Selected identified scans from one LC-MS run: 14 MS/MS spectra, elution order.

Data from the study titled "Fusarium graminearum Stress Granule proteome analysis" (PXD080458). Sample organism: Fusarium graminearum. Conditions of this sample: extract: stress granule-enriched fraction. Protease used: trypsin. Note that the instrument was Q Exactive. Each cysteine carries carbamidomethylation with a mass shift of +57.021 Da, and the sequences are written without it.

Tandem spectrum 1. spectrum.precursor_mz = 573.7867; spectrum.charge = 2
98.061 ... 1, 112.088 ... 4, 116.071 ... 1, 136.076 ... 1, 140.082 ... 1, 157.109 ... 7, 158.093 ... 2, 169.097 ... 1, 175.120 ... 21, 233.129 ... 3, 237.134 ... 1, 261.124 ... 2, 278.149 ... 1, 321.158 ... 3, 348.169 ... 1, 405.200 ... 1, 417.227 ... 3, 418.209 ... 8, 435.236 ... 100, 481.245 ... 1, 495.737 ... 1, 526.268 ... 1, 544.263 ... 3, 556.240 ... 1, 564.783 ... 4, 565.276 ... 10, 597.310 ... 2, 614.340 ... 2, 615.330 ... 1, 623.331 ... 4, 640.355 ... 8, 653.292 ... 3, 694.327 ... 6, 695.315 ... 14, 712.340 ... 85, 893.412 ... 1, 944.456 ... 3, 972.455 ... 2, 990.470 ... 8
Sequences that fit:
1. RPASNADPYR | 0.99
Matched peaks:
- y3, 435.236
- b7, 712.340
- y1, 175.120
- b7-NH3, 695.315
- parent-NH3 2+, 565.276
- y3-NH3, 418.209
- y9, 990.470
- y1-H2O, 157.109
- b7-H2O, 694.327
- parent-H2O 2+, 564.783
- imm. R-NH3, 112.088
- int. PY-CO, 233.129
- y2-NH3, 321.158
- y3-H2O, 417.227
- a9, 944.456
- int. PY, 261.124
- y1-NH3, 158.093
- b6, 597.310
- b9, 972.455
- y8, 893.412
- int. PA, 169.097
- y9 2+, 495.737
- int. PASNAD, 556.240
- b2-NH3, 237.134
- b8 2+, 405.200
- imm. Y, 136.076

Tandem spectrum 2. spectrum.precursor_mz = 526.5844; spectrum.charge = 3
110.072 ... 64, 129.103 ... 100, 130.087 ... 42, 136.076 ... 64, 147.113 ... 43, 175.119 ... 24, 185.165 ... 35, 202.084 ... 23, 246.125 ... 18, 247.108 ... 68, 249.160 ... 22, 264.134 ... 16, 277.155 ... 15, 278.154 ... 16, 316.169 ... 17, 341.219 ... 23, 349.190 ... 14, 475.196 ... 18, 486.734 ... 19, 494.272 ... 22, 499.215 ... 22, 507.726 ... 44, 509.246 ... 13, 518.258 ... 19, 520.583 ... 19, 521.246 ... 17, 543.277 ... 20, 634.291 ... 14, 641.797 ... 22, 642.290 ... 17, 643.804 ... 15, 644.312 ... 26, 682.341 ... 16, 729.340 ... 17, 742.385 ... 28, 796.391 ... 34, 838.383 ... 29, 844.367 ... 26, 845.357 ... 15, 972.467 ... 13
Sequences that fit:
1. QYSNIKDHNEAMK | 0.99
Matched peaks:
- y1-H2O, 129.103
- imm. Y, 136.076
- imm. H, 110.072
- y1, 147.113
- y1-NH3, 130.087
- y7, 844.367
- int. SN, 202.084
- b11-H2O 2+, 641.797
- int. IKDH, 494.272
- y9 2+, 543.277
- y8 2+, 486.734
- parent-H2O 3+, 520.583
- b4-H2O, 475.196
- y6, 729.340
- b11-NH3 2+, 642.290
- a2, 264.134
- y2, 278.154
- y3, 349.190
- y8, 972.467

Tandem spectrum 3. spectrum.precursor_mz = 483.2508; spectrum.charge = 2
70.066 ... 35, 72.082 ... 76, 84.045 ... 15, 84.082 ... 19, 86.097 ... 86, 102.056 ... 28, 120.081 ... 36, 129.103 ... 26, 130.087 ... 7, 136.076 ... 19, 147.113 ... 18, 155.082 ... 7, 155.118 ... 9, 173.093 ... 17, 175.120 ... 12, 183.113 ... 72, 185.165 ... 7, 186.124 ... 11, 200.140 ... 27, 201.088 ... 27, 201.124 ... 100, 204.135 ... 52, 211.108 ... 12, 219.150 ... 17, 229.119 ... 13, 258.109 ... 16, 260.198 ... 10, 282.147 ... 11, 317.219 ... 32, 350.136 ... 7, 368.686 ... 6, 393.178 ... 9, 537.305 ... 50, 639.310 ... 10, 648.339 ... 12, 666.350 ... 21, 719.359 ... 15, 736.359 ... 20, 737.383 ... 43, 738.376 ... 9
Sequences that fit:
1. EVAEGYLGK | 0.99
Matched peaks:
- a2, 201.124
- imm. L/I, 86.097
- imm. V, 72.082
- y2, 204.135
- y5, 537.305
- y7, 737.383
- y3, 317.219
- a1, 102.056
- int. AE, 201.088
- y1-H2O, 129.103
- y6, 666.350
- imm. Y, 136.076
- imm. K-NH3, 84.082
- y1, 147.113
- int. AE-CO, 173.093
- int. AEG, 258.109
- imm. E-H2O, 84.045
- b2, 229.119
- b2-H2O, 211.108
- y6-H2O, 648.339
- y2-H2O, 186.124
- b3-H2O, 282.147
- int. EGY, 350.136
- y1-NH3, 130.087

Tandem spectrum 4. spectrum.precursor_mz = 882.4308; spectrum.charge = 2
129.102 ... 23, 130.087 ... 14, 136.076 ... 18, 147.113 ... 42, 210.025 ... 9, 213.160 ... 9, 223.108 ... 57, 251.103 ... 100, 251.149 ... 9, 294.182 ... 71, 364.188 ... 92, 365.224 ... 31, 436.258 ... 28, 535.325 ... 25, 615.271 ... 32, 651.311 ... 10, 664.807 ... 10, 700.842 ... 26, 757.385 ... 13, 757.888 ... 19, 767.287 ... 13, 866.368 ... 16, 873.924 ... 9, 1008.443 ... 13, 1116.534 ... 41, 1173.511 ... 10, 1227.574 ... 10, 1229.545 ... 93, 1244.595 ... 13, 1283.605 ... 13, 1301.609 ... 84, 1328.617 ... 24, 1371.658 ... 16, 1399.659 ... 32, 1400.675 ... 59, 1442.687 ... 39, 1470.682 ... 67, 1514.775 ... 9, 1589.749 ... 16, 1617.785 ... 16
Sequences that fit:
1. SYFTRAWVSWDAFK | 0.90
Matched peaks:
- b2, 251.103
- y2, 294.182
- b12, 1470.682
- a2, 223.108
- y1, 147.113
- a12, 1442.687
- b11, 1399.659
- y3, 365.224
- y1-H2O, 129.102
- y12 2+ M+1, 757.888
- imm. Y, 136.076
- a11, 1371.658
- y1-NH3, 130.087
- y12 2+, 757.385
- parent-NH3 2+, 873.924

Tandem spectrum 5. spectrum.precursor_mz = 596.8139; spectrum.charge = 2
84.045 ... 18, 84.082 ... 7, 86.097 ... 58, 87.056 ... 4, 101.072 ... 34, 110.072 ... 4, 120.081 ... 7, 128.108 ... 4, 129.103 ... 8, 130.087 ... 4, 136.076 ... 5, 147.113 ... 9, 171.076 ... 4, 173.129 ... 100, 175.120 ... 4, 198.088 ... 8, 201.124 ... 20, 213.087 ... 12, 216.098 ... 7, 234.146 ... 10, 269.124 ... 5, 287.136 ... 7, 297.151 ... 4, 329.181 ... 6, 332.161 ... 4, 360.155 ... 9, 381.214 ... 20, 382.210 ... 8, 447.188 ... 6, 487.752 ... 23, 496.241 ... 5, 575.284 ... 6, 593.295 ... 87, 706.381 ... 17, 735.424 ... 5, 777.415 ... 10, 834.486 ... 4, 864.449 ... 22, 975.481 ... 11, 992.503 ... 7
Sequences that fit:
1. SIQSALPDFSK | 0.99
Matched peaks:
- a2, 173.129
- y5, 593.295
- imm. L/I, 86.097
- imm. Q, 101.072
- y9-H2O 2+, 487.752
- y8, 864.449
- y3, 381.214
- b2, 201.124
- imm. Q-NH3, 84.045
- y6, 706.381
- int. PD, 213.087
- y9-NH3, 975.481
- y7, 777.415
- y2, 234.146
- int. PDF, 360.155
- y1, 147.113
- int. QS-H2O, 198.088
- y1-H2O, 129.103
- int. QS, 216.098
- int. QSA, 287.136
- imm. F, 120.081
- y9, 992.503
- imm. K-NH3, 84.082
- b3, 329.181
- int. PDFS, 447.188
- y5-H2O, 575.284
- int. QSA-H2O, 269.124
- y4, 496.241
- y5 2+, 297.151
- y1-NH3, 130.087

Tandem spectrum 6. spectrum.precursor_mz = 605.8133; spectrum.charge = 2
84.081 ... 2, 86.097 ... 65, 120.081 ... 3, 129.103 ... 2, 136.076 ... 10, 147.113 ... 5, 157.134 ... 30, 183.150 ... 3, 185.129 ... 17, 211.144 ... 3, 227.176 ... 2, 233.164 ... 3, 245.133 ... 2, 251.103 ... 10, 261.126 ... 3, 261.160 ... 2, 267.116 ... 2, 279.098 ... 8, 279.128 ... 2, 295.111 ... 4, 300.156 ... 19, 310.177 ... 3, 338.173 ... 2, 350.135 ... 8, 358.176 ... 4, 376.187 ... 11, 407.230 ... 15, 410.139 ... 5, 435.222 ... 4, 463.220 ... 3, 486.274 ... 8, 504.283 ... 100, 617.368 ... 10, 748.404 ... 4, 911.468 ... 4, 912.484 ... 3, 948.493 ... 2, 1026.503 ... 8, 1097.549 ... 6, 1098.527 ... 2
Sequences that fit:
1. LADYMLPPYK | 0.99
Matched peaks:
- y4, 504.283
- imm. L/I, 86.097
- a2, 157.134
- b3, 300.156
- b2, 185.129
- y3, 407.230
- y5, 617.368
- imm. Y, 136.076
- int. DY-CO, 251.103
- int. DY, 279.098
- y8, 1026.503
- int. ADY, 350.135
- y4-H2O, 486.274
- y1, 147.113
- int. DYM, 410.139
- y6, 748.404
- int. YM, 295.111
- y7, 911.468
- int. PPY, 358.176
- a4, 435.222
- y2, 310.177
- b4, 463.220
- int. LP, 211.144
- int. LP-CO, 183.150
- int. PY, 261.126
- imm. K-NH3, 84.081
- y1-H2O, 129.103
- int. ML, 245.133
- int. YM-CO, 267.116

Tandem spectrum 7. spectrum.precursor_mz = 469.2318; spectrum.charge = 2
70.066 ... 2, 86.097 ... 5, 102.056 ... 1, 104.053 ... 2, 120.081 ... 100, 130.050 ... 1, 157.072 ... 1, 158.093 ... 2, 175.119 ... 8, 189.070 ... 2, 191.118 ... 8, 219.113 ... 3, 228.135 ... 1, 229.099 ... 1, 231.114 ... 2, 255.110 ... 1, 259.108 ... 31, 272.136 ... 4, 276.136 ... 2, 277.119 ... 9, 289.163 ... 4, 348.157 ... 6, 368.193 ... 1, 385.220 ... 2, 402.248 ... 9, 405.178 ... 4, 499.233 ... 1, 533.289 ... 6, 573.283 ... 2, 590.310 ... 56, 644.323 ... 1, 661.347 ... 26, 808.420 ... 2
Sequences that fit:
1. (+42.01)-SFAGMLNR | 0.99
Matched peaks:
- imm. F, 120.081
- y5, 590.310
- b2-H2O, 259.108
- y6, 661.347
- b2, 277.119
- y3, 402.248
- int. FA-CO, 191.118
- y1, 175.119
- b3, 348.157
- y4, 533.289
- imm. L/I, 86.097
- y2, 289.163
- y2-NH3, 272.136
- b4, 405.178
- int. FA, 219.113
- y5-NH3, 573.283
- y3-NH3, 385.220
- imm. M, 104.053
- y7, 808.420
- int. FAG, 276.136
- int. GM, 189.070
- y1-NH3, 158.093
- b1, 130.050
- int. LN, 228.135
- a1, 102.056
- y6-NH3, 644.323

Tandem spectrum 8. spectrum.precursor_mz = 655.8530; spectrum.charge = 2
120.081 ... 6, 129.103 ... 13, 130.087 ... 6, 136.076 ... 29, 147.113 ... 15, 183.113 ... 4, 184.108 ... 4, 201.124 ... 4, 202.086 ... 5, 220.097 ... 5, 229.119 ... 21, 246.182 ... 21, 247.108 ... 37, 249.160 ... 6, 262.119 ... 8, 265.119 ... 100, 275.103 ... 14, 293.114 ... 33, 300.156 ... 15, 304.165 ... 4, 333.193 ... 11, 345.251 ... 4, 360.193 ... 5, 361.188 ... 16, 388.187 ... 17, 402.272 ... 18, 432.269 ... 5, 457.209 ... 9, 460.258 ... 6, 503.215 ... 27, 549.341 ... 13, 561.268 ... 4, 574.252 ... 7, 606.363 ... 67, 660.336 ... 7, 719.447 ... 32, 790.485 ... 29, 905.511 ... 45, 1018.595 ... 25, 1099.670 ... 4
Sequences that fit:
1. EYLDAIGFGVVK | 0.99
Matched peaks:
- a2, 265.119
- y6, 606.363
- y9, 905.511
- b2, 293.114
- y7, 719.447
- imm. Y, 136.076
- y8, 790.485
- b4-H2O, 503.215
- y10, 1018.595
- y2, 246.182
- int. LD, 229.119
- y4, 402.272
- b3-H2O, 388.187
- int. GFGV, 361.188
- y1, 147.113
- int. LDA, 300.156
- b2-H2O, 275.103
- y5, 549.341
- y1-H2O, 129.103
- int. GFG, 262.119
- b5-H2O, 574.252
- y1-NH3, 130.087
- imm. F, 120.081
- int. LD-CO, 201.124
- y3, 345.251
- int. FGV, 304.165

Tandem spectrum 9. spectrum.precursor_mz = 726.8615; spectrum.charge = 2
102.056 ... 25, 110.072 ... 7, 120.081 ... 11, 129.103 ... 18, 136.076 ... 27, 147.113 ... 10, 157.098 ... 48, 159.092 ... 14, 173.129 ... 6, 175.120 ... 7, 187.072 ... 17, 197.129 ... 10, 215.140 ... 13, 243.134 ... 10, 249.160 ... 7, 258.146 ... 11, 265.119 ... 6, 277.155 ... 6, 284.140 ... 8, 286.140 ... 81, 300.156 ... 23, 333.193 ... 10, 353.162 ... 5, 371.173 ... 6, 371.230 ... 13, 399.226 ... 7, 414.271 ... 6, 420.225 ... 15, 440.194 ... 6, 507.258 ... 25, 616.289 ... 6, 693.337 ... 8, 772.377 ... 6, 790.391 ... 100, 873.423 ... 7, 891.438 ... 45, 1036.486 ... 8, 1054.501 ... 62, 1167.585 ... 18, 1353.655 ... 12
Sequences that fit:
1. VGEIYTPWSSWK | 0.99
Matched peaks:
- y6, 790.391
- b3, 286.140
- y8, 1054.501
- b2, 157.098
- y7, 891.438
- imm. Y, 136.076
- y4, 507.258
- imm. E, 102.056
- int. GEI, 300.156
- a2, 129.103
- y9, 1167.585
- int. GE, 187.072
- y3, 420.225
- imm. W, 159.092
- int. EI-CO, 215.140
- a4, 371.230
- y11, 1353.655
- a3, 258.146
- int. EI, 243.134
- y1, 147.113
- y2, 333.193
- int. PW, 284.140
- y8-H2O, 1036.486
- y5, 693.337
- b4, 399.226
- int. IY-CO, 249.160
- y7-H2O, 873.423
- int. PWS, 371.173
- int. YT, 265.119
- int. IY, 277.155
- y6-H2O, 772.377
- int. PWS-H2O, 353.162

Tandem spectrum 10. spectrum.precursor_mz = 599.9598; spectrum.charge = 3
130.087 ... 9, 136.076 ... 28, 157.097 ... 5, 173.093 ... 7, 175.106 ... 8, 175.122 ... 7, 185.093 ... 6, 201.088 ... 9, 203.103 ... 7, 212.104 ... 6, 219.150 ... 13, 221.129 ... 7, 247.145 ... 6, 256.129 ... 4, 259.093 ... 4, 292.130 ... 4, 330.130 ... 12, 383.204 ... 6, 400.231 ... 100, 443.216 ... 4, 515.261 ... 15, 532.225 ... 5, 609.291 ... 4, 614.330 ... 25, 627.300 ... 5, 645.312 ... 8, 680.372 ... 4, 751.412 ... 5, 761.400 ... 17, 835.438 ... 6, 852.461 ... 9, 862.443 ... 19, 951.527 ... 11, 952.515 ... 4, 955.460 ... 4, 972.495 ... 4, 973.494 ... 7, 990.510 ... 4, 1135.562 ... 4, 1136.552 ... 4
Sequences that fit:
1. TTAEELYQTFVDPQR | 0.99
Matched peaks:
- y3, 400.231
- imm. Y, 136.076
- y5, 614.330
- y7, 862.443
- y6, 761.400
- y4, 515.261
- int. FV-CO, 219.150
- int. AEE, 330.130
- int. AE, 201.088
- b6, 645.312
- a2, 175.106
- y8-NH3, 973.494
- y1, 175.122
- b2, 203.103
- int. TA, 173.093
- int. FV, 247.145
- b2-H2O, 185.093
- y3-NH3, 383.204
- b5, 532.225
- b6-H2O, 627.300
- int. EE, 259.093
- y9-NH3, 1136.552
- b3-H2O, 256.129
- int. YQ, 292.130
- int. AEEL, 443.216
- y9-H2O, 1135.562
- y8-H2O, 972.495
- y8, 990.510

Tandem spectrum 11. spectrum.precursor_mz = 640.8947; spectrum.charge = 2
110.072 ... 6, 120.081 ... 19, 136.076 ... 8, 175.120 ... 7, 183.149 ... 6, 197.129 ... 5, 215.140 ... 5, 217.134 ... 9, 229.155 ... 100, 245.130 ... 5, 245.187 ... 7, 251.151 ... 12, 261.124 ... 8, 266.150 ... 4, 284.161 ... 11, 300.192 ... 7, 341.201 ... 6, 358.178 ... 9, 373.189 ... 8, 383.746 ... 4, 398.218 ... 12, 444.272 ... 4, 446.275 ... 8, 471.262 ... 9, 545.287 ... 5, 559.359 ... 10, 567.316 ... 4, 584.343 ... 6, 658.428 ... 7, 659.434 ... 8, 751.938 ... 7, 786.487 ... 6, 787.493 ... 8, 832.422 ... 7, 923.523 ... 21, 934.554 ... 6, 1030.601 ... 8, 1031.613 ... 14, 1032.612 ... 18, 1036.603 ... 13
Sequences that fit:
1. KVIENPLELLL | 0.90
Matched peaks:
- b8, 923.523
- b9, 1036.603
- b5-NH3 2+, 284.161
- y2, 245.187
- b5, 584.343
- b6 2+, 341.201
- b5-NH3, 567.316

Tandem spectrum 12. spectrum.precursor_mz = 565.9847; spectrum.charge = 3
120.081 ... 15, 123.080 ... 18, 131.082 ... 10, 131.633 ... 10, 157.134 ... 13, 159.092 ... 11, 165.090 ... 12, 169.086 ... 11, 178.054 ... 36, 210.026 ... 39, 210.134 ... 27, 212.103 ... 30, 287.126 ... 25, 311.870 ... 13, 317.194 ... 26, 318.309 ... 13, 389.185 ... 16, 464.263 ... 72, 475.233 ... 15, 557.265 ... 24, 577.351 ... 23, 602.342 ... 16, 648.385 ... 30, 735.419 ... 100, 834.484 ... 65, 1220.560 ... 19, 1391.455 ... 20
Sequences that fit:
1. ASAIAYATIVSAIFAAR | 0.90
Matched peaks:
- y7, 735.419
- y4, 464.263
- y8, 834.484
- b3-H2O, 212.103
- y6, 648.385
- y3, 317.194
- y5, 577.351
- imm. F, 120.081
- a2, 131.082

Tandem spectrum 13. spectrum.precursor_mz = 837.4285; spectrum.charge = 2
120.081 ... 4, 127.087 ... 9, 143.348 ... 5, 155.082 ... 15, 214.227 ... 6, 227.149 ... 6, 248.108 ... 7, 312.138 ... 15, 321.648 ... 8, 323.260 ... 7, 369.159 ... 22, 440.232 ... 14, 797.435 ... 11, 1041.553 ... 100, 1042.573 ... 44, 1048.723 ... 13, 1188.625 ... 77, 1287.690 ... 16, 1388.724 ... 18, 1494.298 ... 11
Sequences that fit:
1. GPMTVFPFGIFAYAR | 0.90
Matched peaks:
- y9, 1041.553
- y10, 1188.625
- b4-H2O, 369.159
- y11, 1287.690
- b2, 155.082
- y7, 797.435
- a2, 127.087
- imm. F, 120.081

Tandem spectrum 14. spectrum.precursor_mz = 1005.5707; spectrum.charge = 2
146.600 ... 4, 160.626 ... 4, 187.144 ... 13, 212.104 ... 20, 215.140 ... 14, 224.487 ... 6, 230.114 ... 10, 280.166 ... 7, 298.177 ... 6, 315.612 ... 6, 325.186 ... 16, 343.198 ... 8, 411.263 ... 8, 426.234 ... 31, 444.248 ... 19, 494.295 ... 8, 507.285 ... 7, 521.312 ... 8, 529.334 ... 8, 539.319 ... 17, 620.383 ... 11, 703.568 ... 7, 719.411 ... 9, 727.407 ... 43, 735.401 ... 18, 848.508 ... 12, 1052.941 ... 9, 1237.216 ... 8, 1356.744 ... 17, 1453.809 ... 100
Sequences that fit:
1. TLQTLPPAQLLDILSQMK | 0.90
Matched peaks:
- y13, 1453.809
- y13 2+, 727.407
- b4-H2O, 426.234
- int. QT-H2O, 212.104
- b4, 444.248
- b5-H2O, 539.319
- y12, 1356.744
- b3-H2O, 325.186
- b2, 215.140
- a2, 187.144
- int. QT, 230.114
- y6, 719.411
- b3, 343.198